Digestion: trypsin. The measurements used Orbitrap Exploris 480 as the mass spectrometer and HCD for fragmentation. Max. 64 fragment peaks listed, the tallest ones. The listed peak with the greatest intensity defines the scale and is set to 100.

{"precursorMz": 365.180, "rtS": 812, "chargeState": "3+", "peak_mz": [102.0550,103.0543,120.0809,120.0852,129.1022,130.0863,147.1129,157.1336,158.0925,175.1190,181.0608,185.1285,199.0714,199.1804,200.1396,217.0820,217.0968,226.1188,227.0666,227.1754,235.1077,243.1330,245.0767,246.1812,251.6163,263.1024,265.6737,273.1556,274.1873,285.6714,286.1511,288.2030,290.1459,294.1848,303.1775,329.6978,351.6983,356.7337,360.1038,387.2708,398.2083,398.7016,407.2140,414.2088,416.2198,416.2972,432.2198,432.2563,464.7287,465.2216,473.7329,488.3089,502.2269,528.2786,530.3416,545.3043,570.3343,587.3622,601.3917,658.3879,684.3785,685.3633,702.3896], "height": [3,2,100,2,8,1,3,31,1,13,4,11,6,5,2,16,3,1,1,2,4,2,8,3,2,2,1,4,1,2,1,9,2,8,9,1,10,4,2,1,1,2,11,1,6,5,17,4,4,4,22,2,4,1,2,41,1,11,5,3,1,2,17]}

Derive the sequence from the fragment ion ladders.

The precursor ion at m/z 365.180 carries charge 3+, so its neutral mass is 1092.518 Da.

From the C-terminus, the y series, with water plus one proton (19.018) as its origin:
y1 175.1190: +156.1012 = R
y2 288.2030: +113.0840 = L/I
y3 416.2972: +128.0942 = K
y4 530.3416: +114.0444 = N
y5 587.3622: +57.0206 = G
y6 702.3896: +115.0274 = D
Interval from the last y ion to the full peptide (MH+): 391.14 = residues not identified by this step

What the steps support is [gap 391.14]DGNKLR; they leave the rest open. L is written for L/I.

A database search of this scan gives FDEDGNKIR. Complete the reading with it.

Gap 391.14 -> FDE (391.138)
The peptide's calculated mass is 1092.520 Da.

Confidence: 99%
Interpreted peaks:
102.06 → imm E
120.08 → imm F
158.09 → y1-17
175.12 → y1
200.14 → y3-17^2
217.08 → internal DE-28
227.07 → internal DE-18
235.11 → a2
245.08 → internal DE
263.10 → b2
265.67 → y4^2
285.67 → y5-17^2
288.20 → y2
294.18 → y5^2
351.70 → y6^2
360.10 → internal DED
407.21 → y7-18^2
416.22 → y7^2
416.30 → y3
464.73 → y8-18^2
465.22 → y8-17^2
473.73 → y8^2
530.34 → y4
570.33 → y5-17
587.36 → y5
684.38 → y6-18
685.36 → y6-17
702.39 → y6